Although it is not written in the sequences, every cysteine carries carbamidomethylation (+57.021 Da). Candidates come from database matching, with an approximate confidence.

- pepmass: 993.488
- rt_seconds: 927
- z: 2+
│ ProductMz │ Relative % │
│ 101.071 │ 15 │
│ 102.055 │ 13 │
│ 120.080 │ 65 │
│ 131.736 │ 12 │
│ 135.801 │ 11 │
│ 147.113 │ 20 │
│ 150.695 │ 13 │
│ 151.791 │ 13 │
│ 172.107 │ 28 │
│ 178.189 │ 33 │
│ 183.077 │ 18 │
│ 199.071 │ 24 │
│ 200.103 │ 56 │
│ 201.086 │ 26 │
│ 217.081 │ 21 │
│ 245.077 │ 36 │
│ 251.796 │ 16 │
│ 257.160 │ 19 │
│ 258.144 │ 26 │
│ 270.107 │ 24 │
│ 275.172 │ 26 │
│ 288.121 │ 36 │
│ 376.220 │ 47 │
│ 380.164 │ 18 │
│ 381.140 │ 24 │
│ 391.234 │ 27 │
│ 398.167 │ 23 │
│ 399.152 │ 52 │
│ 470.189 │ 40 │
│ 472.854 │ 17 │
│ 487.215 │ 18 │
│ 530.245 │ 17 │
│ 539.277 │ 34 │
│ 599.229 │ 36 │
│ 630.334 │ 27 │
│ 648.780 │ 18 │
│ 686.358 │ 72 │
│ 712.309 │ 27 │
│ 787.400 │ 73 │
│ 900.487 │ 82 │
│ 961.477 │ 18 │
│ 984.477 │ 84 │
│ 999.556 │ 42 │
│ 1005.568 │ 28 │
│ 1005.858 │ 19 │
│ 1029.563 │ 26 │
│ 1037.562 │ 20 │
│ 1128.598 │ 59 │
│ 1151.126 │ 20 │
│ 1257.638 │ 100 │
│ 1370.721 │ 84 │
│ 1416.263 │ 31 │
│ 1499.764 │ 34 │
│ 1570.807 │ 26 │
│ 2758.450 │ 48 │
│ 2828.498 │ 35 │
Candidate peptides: {"QASEAELEEVLTFYTQK": "99%"}
PTMs: none
Monoisotopic mass: 1984.9630 Da
Intensity explained: 72%
Cleavages seen: 14 of 16
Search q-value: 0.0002
Residues whose order the peaks leave open: Q1-A2, S3-E4
Fragment assignments:
a1: 101.071
imm(E): 102.055
imm(F): 120.080
y1: 147.113
a2: 172.107
b2-NH3: 183.077
int SE-H2O: 199.071
b2: 200.103
int EA: 201.086
int SE: 217.081
y2-H2O: 257.160
y2-NH3: 258.144
b3-NH3: 270.107
y2: 275.172
int ASE: 288.121
y3: 376.220
b4-H2O: 398.167
b4-NH3: 399.152
b5-NH3: 470.189
b5: 487.215
y4: 539.277
b6-NH3: 599.229
y5: 686.358
b7-NH3: 712.309
y6: 787.400
y7: 900.487
prec-H2O 2+: 984.477
y8: 999.556
y9: 1128.598
y10: 1257.638
y11: 1370.721
y12: 1499.764
y13: 1570.807

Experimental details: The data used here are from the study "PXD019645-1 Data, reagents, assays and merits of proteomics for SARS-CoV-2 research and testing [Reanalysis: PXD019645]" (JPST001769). Proteins were digested with trypsin. Data were collected on Orbitrap Fusion Lumos.